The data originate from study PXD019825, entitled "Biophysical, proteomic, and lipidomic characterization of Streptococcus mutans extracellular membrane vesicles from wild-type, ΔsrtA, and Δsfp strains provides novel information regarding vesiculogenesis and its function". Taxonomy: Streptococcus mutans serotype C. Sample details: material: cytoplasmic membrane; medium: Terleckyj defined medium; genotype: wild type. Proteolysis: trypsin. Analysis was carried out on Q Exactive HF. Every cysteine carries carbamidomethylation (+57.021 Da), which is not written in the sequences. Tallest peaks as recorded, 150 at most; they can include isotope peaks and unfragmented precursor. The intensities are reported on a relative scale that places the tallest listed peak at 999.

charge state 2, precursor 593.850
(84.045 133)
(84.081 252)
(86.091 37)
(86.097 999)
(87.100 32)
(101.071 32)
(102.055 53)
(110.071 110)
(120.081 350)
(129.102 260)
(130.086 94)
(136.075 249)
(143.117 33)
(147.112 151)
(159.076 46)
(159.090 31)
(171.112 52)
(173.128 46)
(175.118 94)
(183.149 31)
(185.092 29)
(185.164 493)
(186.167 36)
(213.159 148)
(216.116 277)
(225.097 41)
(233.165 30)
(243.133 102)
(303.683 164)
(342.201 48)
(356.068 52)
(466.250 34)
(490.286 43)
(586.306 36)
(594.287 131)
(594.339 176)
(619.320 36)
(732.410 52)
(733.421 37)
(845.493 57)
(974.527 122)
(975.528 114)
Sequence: VIELLETEIK
Chance of being right: 99%
Chemical formula: C54H95N11O18
Calculated monoisotopic mass: 1185.6857 Da
Share of listed intensity explained: 60%
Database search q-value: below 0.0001
Organism: Streptococcus mutans
Neutral mass: 1185.685 Da
Assignments: 84.045 [imm. E-H2O]; 84.081 [imm. K-NH3]; 86.097 [imm. L/I]; 87.100 [imm. L/I isotope]; 102.055 [imm. E]; 129.102 [y1-H2O]; 130.086 [y1-NH3]; 147.112 [y1]; 185.164 [a2]; 186.167 [a2 isotope]; 213.159 [b2]; 243.133 [IE internal]; 342.201 [b3]; 490.286 [y4]; 619.320 [y5]; 732.410 [y6]; 845.493 [y7]; 974.527 [y8]; 975.528 [y8 isotope]